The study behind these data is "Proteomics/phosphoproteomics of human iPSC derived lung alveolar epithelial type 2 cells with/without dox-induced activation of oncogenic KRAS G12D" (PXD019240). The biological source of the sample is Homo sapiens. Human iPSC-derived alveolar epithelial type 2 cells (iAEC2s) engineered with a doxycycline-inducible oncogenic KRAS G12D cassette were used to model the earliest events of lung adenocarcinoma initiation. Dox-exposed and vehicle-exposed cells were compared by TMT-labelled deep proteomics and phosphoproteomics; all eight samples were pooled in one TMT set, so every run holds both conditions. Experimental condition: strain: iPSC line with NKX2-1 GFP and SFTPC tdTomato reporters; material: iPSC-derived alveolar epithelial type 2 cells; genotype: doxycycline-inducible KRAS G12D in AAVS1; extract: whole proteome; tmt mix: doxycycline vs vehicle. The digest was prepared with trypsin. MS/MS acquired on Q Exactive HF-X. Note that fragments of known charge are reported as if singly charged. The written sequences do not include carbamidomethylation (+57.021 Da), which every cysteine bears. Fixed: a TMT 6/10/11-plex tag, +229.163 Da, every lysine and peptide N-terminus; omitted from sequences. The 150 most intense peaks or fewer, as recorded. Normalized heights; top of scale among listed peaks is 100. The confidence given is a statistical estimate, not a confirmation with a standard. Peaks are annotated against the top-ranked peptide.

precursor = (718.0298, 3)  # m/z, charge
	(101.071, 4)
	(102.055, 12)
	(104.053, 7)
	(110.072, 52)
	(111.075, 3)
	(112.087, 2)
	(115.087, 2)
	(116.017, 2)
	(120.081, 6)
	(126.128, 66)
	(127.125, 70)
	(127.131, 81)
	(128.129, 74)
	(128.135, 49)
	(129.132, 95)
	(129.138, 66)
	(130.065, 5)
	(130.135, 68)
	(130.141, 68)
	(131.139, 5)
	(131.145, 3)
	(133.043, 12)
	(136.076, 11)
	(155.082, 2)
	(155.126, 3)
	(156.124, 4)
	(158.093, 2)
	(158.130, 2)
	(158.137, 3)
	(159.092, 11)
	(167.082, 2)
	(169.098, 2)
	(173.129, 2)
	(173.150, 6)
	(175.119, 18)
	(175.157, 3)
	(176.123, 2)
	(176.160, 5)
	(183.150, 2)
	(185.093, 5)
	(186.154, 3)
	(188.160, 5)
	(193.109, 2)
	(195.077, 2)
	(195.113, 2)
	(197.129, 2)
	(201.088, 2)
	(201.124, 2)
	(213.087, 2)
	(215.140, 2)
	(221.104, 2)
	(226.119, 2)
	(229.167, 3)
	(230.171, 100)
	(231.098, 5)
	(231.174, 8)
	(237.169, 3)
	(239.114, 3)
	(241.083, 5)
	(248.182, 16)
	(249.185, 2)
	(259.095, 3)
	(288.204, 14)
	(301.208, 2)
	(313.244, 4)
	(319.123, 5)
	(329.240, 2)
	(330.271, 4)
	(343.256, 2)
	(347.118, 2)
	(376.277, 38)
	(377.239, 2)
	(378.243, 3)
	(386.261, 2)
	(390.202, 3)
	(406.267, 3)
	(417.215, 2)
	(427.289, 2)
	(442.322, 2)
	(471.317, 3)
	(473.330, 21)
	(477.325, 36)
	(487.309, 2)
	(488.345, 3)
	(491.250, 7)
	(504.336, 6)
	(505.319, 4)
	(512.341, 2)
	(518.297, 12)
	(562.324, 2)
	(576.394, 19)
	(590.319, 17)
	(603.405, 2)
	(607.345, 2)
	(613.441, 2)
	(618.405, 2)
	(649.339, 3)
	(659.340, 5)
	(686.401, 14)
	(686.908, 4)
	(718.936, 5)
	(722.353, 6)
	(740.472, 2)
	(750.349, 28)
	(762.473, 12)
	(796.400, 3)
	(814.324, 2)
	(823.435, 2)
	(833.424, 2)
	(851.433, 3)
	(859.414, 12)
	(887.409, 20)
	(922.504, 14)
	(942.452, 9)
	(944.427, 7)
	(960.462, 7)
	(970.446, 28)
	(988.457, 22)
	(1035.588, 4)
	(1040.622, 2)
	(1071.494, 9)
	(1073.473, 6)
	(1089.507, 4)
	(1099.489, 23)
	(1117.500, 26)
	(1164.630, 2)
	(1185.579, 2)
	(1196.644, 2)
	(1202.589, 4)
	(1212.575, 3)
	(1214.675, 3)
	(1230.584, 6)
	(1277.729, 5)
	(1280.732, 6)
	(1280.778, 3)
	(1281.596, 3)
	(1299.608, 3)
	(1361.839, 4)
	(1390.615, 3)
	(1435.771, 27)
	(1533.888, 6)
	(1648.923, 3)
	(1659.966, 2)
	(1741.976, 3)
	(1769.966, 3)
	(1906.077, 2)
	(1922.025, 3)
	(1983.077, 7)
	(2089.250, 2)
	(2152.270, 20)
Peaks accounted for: 230.171 [cleaved tag]; 129.132 [reporter ion]; 127.131 [reporter ion]; 128.129 [reporter ion]; 127.125 [reporter ion]; 130.141 [reporter ion]; 130.135 [reporter ion]; 126.128 [reporter ion]; 129.138 [reporter ion]; 110.072 [H immonium]; 128.135 [reporter ion]; 376.277 [y1]; 477.325 [y2]; 750.349 [b4]; 970.446 [b6-H2O]; 1117.500 [b7]; 1099.489 [b7-H2O]; 988.457 [b6]; 887.409 [b5]; 576.394 [y3]; 590.319 [b3]; 922.504 [y5]; 133.043 [C(cam) immonium]; 762.473 [y4]; 518.297 [y6^2]; 102.055 [E immonium]; 859.414 [a5]; 159.092 [W immonium]; 231.174 [cleaved tag 13C]; 491.250 [b2]; 960.462 [a6]; 722.353 [a4]; 1230.584 [b8]; 231.098 [internal-TE]; 319.123 [internal-CW-CO]; 131.139 [reporter ion]; 1089.507 [a7]; 1202.589 [a8]; 1035.588 [y6]; 1212.575 [b8-H2O]; 390.202 [b1]; 1390.615 [b9]; 239.114 [internal-HT]; 131.145 [reporter ion]; 111.075 [H immonium 13C]; 562.324 [a3]; 173.129 [internal-TV-CO]; 347.118 [internal-CW]; 201.124 [internal-TV]; 1164.630 [y7]; 221.104 [internal-HT-H2O]; 213.087 [internal-TE-H2O]
Sequence: CTVCHTEICWVTK (secure, 99%)
Modified residues: only the fixed ones | Molecular formula: C87[13C]8H152N22[15N]2O26S3 | Share of listed intensity explained: 74% | Backbone bonds with an ion: 12 of 12 | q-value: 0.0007 | From protein: RanBP-type and C3HC4-type zinc finger-containing protein 1 (RBCK1, Q9BYM8) | Residues: 465-477 | Species: Homo sapiens | Precursor neutral mass: 2151.068 Da